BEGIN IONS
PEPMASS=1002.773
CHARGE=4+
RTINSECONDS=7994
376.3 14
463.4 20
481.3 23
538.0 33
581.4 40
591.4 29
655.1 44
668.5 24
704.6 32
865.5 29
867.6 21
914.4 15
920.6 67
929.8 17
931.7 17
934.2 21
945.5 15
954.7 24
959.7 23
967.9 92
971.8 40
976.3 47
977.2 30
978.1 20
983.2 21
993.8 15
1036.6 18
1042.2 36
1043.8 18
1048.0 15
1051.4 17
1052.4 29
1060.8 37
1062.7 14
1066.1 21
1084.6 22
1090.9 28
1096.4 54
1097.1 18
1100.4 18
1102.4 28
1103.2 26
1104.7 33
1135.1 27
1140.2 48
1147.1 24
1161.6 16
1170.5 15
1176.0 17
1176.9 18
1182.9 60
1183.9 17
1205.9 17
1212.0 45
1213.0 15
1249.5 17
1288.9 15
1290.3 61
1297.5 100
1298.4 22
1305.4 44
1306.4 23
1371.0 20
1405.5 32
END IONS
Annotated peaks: no assignments
Putative peptide: no confident match

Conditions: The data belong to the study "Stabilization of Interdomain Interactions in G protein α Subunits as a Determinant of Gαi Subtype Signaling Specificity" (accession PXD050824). The biological source of the sample is Homo sapiens. Proteolysis: trypsin. Tandem mass spectra were obtained on Orbitrap Fusion by means of CID fragmentation. Fragment masses are of low resolution, good to about 0.5 m/z.